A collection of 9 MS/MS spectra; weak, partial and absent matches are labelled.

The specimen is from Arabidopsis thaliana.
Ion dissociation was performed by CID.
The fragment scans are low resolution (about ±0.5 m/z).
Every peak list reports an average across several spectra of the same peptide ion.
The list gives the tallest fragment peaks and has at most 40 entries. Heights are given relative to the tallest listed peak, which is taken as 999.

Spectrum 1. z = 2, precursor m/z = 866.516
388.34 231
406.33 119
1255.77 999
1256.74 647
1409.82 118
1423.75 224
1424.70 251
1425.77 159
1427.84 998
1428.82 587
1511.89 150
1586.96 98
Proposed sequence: (itraq8)-TAPIFAQFTK(itraq8)
Match probability: 60%
Assignments: 406.33 b1, 1255.77 y8, 1256.74 y8 iso1

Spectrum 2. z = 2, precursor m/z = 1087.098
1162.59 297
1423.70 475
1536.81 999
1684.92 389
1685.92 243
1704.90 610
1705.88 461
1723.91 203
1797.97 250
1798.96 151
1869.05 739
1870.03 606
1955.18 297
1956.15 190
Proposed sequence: (itraq8)-AIANEC(cam)QANFISVK(itraq8)
Match probability: 90%
Modified residues: an iTRAQ 8-plex tag on the N-terminus, carbamidomethylation on C6 and an iTRAQ 8-plex tag on K14; Theoretical neutral mass: 2172.1822 Da; Explained intensity: 66%
Assignments: 1162.59 b8, 1423.70 b10, 1536.81 b11, 1684.92 y12, 1685.92 y12 iso1, 1704.90 b13-H2O, 1705.88 b13-H2O iso1, 1797.97 y13, 1798.96 y13 iso1

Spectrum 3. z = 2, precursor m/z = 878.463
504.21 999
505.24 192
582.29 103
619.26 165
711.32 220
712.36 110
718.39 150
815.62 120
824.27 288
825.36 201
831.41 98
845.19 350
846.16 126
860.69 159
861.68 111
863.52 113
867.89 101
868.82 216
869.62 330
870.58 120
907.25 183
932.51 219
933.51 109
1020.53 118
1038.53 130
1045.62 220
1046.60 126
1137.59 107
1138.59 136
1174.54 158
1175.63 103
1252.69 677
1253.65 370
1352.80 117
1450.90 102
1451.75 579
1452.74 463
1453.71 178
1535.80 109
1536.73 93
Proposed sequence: (itraq8)-GGYEITIVDASNGR
Match probability: 99%
Modified residues: an iTRAQ 8-plex tag on the N-terminus; Theoretical neutral mass: 1754.9106 Da; Explained intensity: 55%
Assignments: 504.21 y5, 505.24 y5 iso1, 582.29 b3, 619.26 y6, 711.32 b4, 712.36 b4 iso1, 718.39 y7, 831.41 y8, 869.62 precursor-H2O²⁺, 932.51 y9, 933.51 y9 iso1, 1020.53 b7-H2O, 1038.53 b7, 1045.62 y10, 1046.60 y10 iso1, 1137.59 b8, 1174.54 y11, 1175.63 y11 iso1, 1252.69 b9, 1253.65 b9 iso1

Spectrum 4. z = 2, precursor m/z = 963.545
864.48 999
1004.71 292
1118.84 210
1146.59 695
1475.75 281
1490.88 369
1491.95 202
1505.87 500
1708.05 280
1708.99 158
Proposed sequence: (itraq8)-MIEDAVVDALNK(itraq8)
Match probability: 90%
Modified residues: an iTRAQ 8-plex tag on the N-terminus and an iTRAQ 8-plex tag on K12; Theoretical neutral mass: 1925.0753 Da; Explained intensity: 46%
Assignments: 864.48 y5 or b5, 1475.75 b11, 1490.88 y11, 1491.95 y11 iso1

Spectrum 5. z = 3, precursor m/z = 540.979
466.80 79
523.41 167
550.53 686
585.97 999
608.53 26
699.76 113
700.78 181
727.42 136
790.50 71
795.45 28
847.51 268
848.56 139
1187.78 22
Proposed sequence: (itraq8)-ASYTMQLAK(itraq8)
Match probability: 60%
Assignments: 550.53 b7²⁺, 585.97 b8²⁺, 608.53 b3-H2O, 727.42 b4

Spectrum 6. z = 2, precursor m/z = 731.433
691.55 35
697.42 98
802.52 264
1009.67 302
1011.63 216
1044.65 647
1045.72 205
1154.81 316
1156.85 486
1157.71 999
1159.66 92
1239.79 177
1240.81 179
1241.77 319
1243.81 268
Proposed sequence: (itraq8)-LLEMGYK(itraq8)
Match probability: 95%
Modified residues: an iTRAQ 8-plex tag on the N-terminus and an iTRAQ 8-plex tag on K7; Theoretical neutral mass: 1460.8522 Da; Explained intensity: 29%
Assignments: 802.52 y4, 1011.63 b6, 1044.65 y6, 1045.72 y6 iso1

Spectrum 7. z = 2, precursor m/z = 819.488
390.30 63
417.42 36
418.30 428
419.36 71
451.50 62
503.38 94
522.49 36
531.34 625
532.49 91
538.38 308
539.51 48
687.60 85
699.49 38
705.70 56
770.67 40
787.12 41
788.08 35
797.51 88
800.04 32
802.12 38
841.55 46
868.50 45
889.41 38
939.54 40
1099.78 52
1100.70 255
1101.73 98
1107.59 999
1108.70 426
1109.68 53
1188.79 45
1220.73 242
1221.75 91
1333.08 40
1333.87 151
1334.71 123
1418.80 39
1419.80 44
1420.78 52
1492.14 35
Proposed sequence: (itraq8)-LIPAAASGDSK(itraq8)
Match probability: 99%
Modified residues: an iTRAQ 8-plex tag on the N-terminus and an iTRAQ 8-plex tag on K11; Theoretical neutral mass: 1636.9609 Da; Explained intensity: 80%
Assignments: 390.30 a1, 418.30 b1, 419.36 b1 iso1, 451.50 y1, 503.38 a2, 531.34 b2, 532.49 b2 iso1, 538.38 y2, 539.51 y2 iso1, 699.49 b4, 770.67 b5, 797.51 y5, 841.55 b6, 868.50 y6, 939.54 y7, 1100.70 b9, 1101.73 b9 iso1, 1107.59 y9, 1108.70 y9 iso1, 1220.73 y10, 1221.75 y10 iso1

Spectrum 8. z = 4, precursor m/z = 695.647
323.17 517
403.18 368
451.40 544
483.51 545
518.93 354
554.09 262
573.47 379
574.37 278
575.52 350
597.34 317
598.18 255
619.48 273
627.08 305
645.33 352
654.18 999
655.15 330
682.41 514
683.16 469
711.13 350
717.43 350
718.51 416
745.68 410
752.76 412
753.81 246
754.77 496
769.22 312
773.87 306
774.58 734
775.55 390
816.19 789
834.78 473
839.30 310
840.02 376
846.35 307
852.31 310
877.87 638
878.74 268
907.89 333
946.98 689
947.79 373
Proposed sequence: (itraq8)-NTFANLALPLFSMAEPLPPK(itraq8)
Match probability: 90%
Modified residues: an iTRAQ 8-plex tag on the N-terminus and an iTRAQ 8-plex tag on K20; Theoretical neutral mass: 2778.5604 Da; Explained intensity: 16%
Assignments: 451.40 y1, 645.33 y3, 711.13 y10²⁺, 816.19 y12²⁺, 852.31 b5, 907.89 y14²⁺

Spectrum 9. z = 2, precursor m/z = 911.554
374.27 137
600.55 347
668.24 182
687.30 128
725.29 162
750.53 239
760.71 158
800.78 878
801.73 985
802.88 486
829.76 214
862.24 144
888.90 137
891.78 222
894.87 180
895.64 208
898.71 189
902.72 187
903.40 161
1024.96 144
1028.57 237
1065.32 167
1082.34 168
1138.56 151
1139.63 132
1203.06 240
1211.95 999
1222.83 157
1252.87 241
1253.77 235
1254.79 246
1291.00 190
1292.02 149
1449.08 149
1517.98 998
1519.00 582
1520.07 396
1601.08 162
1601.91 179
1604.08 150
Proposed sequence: (itraq8)-GK(itraq8)DLAELIAAGR
Match probability: 95%
Modified residues: an iTRAQ 8-plex tag on the N-terminus and an iTRAQ 8-plex tag on K2; Theoretical neutral mass: 1821.0934 Da; Explained intensity: 25%
Assignments: 374.27 y4, 600.55 y6, 725.29 b8²⁺, 760.71 b9²⁺, 800.78 y8, 891.78 b3-H2O, 895.64 y9-H2O, 902.72 precursor-H2O²⁺, 1028.57 y10, 1222.83 b6, 1449.08 b8